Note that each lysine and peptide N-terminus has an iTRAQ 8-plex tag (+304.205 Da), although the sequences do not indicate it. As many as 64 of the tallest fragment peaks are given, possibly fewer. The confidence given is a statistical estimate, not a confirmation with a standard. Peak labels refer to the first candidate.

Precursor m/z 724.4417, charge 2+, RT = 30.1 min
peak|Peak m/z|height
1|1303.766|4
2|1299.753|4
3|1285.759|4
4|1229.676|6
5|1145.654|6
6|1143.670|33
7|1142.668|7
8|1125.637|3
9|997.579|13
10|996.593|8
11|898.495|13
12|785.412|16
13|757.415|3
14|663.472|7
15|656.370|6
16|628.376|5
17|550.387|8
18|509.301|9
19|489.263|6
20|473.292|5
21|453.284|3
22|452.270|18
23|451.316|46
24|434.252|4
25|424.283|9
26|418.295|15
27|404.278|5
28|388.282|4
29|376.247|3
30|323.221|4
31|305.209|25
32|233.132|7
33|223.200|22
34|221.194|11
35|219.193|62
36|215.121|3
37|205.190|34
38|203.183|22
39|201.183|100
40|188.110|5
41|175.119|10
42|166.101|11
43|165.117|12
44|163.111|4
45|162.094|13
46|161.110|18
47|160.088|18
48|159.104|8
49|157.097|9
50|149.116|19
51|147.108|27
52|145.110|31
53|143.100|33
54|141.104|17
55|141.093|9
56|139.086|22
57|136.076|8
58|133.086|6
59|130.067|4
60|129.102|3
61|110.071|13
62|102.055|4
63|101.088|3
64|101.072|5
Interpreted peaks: y(1) +K (451.32), y(2) +V (550.39), y(3) +L (663.47), y(6) +GFE (996.59), b(2) +FG (509.30), b(3) +F (656.37), b(4) +E (785.41), b(5) +L (898.50), b(6) +V (997.58), a(1) (424.28), a(3) (628.38), a(4) (757.42), imm(E) (102.06), tag ion (305.21)
Proposed peptides:
- FGFELVK (0.99)
Modified residues: only the fixed ones
Precursor error: -0.5 ppm
Intensity explained: 20%
Bonds covered: 6 of 6
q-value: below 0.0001
Measured neutral mass: 1446.869 Da
Residues the ladder does not order: none

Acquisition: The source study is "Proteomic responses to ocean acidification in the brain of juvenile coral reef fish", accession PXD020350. The sample was prepared from Acanthochromis polyacanthus. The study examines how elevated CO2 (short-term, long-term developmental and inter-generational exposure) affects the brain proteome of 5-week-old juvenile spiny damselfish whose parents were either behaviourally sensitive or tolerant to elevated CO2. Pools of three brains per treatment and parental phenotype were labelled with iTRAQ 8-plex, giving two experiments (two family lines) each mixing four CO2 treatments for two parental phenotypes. Whole brain proteins from AllPrep flow-through, acetone precipitated, urea lysis, trypsin digestion, Sep-Pak desalting, iTRAQ 8-plex labelling of pooled samples, SCX fractionation into 15 fractions, nanoLC-MS/MS on Q Exactive HF, positive mode, top-10 HCD, three technical replicates. Conditions of this sample: material: whole brain; time: juvenile, 5 weeks old; extract: protein, tryptic peptides, SCX fractionated; mixed channels: control and elevated CO2 (short-term, long-term, inter-generational) for sensitive and tolerant parental phenotypes. The peptides result from digestion with trypsin. Source instrument: Q Exactive HF.